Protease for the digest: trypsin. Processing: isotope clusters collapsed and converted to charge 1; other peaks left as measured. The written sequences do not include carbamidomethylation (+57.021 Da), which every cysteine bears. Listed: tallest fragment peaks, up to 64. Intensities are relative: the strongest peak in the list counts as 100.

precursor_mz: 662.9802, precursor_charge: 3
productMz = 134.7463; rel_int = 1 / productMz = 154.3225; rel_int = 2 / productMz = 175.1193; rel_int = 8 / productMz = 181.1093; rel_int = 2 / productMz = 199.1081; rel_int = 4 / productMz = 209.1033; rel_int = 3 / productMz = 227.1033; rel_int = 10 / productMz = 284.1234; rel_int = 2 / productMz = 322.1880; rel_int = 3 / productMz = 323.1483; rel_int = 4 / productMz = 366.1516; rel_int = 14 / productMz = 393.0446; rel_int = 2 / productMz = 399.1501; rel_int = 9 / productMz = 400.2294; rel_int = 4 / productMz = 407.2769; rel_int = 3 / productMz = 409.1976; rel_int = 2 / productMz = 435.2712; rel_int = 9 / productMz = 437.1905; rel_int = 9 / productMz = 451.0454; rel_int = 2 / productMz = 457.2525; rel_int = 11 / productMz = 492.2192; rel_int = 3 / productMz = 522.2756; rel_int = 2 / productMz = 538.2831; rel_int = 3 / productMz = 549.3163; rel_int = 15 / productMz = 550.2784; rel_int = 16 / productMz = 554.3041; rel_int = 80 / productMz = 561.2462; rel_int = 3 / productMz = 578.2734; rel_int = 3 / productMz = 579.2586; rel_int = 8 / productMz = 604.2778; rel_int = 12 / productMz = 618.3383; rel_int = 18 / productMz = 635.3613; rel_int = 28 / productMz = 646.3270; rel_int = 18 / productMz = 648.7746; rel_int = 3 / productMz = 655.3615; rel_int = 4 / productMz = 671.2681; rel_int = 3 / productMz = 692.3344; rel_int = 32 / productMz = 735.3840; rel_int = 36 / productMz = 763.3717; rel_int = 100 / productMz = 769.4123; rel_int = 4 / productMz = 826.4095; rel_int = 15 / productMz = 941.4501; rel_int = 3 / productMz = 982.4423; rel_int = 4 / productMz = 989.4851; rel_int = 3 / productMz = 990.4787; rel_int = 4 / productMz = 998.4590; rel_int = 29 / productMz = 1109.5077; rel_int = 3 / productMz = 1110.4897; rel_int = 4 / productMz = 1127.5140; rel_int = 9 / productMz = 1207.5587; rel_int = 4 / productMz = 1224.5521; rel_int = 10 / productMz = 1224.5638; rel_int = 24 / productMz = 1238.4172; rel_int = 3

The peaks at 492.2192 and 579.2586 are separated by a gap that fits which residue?
The spacing comes out at 87.0394. That corresponds to serine (S), residue mass 87.0320.

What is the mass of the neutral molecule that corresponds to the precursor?
1985.919 Da, the result of (m/z minus 1.00728) times 3.

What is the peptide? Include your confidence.
  GRYDSLAPEGDGNTPGPQR (confidence 0.99)

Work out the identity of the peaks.
y(1) 175.1193
internal TP 199.1081
internal PE 227.1033
internal PEG 284.1234
internal PEGD 399.1501
y(3) 400.2294
y(4) 457.2525
b(4) 492.2192
y(5) 554.3041
b(5)-H2O 561.2462
b(5) 579.2586
y(12)-NH3++ 604.2778
y(6) 655.3615
b(6) 692.3344
a(7) 735.3840
b(7) 763.3717
y(8) 826.4095
y(9) 941.4501
b(9) 989.4851
y(10) 998.4590
y(11)-H2O 1109.5077
y(11)-NH3 1110.4897
y(11) 1127.5140
y(12) 1224.5638

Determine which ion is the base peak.
The identity of the m/z 763.3717 peak is b(7): the first 7 residues (GRYDSLA), charge 1+.

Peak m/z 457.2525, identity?
The signal at m/z 457.2525 corresponds to y(4), namely the last 4 residues (GPQR), charge 1+.

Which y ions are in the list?
y1, y3, y4, y5, y6, y8, y9, y10, y11 and y12.